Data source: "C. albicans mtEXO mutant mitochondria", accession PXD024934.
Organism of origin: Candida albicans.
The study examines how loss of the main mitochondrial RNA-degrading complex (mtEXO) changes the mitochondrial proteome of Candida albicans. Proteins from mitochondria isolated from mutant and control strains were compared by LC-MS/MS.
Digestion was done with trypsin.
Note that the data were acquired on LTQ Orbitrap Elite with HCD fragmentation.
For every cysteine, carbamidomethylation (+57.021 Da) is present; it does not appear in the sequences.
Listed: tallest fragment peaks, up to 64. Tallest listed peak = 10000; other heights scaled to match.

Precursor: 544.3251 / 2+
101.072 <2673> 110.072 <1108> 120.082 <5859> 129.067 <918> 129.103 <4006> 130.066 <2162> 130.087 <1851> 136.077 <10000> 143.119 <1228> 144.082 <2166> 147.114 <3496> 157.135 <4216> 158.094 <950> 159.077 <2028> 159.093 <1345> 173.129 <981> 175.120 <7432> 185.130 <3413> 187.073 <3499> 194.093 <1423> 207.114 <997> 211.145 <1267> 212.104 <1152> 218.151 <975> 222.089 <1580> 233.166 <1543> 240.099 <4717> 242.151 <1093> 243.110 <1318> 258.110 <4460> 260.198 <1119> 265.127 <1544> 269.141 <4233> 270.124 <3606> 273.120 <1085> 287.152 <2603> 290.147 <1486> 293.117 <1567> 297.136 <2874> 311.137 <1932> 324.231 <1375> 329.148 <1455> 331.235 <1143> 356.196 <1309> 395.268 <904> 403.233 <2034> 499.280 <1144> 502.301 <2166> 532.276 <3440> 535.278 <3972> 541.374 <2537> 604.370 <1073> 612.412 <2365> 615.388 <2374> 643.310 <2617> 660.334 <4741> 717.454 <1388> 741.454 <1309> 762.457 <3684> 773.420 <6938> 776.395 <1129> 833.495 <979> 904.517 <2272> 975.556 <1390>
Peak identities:
| m/z | ion |
|---|---|
| 147.114 | y1 |
| 604.370 | y5 |
| 717.454 | y6 |
| 187.073 | b2 |
| 258.110 | b3 |
| 129.103 | y1-18 |
| 130.087 | y1-17 |
| 240.099 | b3-18 |
| 159.077 | a2 |
Likeliest peptide: DAALLSEIKK (0.70)
Measured neutral mass: 1086.636 Da